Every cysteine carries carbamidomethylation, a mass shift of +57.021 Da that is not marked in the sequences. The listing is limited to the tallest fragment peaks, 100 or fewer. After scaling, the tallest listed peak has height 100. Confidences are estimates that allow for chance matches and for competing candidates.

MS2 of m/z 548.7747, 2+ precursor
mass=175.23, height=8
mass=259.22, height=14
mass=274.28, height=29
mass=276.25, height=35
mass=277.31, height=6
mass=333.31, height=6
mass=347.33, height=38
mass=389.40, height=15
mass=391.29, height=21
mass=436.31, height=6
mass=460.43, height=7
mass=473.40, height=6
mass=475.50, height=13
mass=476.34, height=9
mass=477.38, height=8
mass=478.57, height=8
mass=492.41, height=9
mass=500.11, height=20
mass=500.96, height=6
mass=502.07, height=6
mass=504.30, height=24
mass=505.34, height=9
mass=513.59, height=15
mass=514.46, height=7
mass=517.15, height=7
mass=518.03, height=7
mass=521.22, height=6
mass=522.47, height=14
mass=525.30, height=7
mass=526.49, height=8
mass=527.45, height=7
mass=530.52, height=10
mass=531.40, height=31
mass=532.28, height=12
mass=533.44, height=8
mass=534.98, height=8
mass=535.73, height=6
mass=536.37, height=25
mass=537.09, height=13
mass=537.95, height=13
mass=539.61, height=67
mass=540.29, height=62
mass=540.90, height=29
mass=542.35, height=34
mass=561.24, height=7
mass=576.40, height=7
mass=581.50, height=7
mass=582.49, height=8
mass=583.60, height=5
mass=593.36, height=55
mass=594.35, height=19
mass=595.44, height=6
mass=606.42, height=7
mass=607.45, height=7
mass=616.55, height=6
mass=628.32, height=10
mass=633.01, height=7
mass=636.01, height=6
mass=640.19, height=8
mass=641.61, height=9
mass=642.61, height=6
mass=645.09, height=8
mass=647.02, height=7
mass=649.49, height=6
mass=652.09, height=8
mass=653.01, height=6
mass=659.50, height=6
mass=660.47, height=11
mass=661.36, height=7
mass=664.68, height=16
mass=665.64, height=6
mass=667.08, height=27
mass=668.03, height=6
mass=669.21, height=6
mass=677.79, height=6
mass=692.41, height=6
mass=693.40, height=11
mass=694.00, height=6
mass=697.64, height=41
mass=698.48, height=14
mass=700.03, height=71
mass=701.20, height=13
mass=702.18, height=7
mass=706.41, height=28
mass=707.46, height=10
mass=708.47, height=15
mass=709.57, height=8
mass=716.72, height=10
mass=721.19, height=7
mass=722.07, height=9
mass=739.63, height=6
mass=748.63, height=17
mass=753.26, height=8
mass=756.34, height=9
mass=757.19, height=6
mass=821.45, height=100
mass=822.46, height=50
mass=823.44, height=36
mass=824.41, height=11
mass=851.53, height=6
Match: FQDLGFDVR
Probability: 0.99
Modifications: none; Formula: C50H73N13O15; Theoretical neutral mass: 1095.5349 Da; Error: -0.1 ppm; Explained intensity: 37%; Observed mass: 1095.535 Da; Order taken from the database: none
Matched peaks:
175.23 y1
259.22 b2-NH3
274.28 y2
276.25 b2
389.40 y3
391.29 b3
475.50 y8²⁺
504.30 b4
505.34 b4 13C
536.37 y4
539.61 parent-H2O²⁺
561.24 b5
576.40 y5-NH3
593.36 y5
594.35 y5 13C
706.41 y6
707.46 y6 13C
708.47 b6
709.57 b6 13C
821.45 y7
822.46 y7 13C

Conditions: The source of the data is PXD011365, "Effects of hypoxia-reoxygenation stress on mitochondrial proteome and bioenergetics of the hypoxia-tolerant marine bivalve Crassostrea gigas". The sample analysed here came from Magallana gigas. Recorded for this sample: material: gill mitochondria; extract: phosphoprotein-enriched mitochondrial proteins. Enzyme used for proteolysis: trypsin. Fragment m/z values are accurate only to about 0.5.